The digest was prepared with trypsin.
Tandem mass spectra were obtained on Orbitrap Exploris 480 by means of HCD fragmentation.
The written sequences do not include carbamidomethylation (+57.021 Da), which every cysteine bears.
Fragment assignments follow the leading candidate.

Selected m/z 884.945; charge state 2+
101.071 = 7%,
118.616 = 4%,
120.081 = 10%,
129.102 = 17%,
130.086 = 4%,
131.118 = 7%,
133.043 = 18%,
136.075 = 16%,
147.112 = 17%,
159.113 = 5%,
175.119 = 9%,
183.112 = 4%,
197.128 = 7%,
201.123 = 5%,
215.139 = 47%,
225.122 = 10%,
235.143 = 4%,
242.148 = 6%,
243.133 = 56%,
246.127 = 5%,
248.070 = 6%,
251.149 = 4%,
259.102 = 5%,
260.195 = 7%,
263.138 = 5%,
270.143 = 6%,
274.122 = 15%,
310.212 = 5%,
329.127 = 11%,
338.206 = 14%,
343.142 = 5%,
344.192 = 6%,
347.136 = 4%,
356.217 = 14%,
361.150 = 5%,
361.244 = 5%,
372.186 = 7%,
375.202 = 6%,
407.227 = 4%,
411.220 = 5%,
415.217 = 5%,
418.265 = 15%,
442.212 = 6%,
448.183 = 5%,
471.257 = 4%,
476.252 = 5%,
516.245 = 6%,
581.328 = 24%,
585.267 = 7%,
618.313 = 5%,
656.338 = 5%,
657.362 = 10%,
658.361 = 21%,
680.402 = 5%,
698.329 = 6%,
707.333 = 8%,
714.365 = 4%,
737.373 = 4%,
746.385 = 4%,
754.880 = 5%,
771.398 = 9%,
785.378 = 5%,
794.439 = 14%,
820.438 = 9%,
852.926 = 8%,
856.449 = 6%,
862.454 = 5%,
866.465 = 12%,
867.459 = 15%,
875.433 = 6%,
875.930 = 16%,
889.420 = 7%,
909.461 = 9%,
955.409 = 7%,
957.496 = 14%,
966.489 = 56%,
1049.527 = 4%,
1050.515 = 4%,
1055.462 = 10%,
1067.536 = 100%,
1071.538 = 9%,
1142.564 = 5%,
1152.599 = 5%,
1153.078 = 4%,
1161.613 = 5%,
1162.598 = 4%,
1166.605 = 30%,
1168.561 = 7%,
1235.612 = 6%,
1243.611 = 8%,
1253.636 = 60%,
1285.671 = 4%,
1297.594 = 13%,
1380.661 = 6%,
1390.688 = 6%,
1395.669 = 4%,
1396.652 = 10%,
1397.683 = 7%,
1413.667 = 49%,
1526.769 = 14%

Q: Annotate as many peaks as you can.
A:
  1067.536 y10
  1253.636 y12
  243.133 b2
  966.489 y9
  1413.667 y13
  215.139 a2
  1166.605 y11
  581.328 y5
  133.043 immonium C(cam)
  147.112 y1
  129.102 y1-H2O
  136.075 immonium Y
  875.930 p-H2O++
  274.122 internal IC
  418.265 y4
  356.217 b3
  794.439 y7
  338.206 b3-H2O
  329.127 internal CSV-H2O
  225.122 b2-H2O
  909.461 y8
  707.333 y13++
  585.267 b5-H2O
  260.195 y2
  698.329 y13-H2O++
  516.245 b4
  248.070 internal CS
  448.183 internal CSVT
  201.123 internal VT
  361.244 y3
  263.138 internal VY
  246.127 internal IC-CO
  754.880 y14-H2O++
  618.313 y12-H2O++
  785.378 b7-H2O
  680.402 y6
  130.086 y1-NH3
  235.143 internal VY-CO
  1049.527 y10-H2O
  183.112 internal VT-H2O
  1050.515 y10-NH3
  347.136 internal CSV

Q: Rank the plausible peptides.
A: EIICSVTGDNVYGTLK
Reliability: 0.99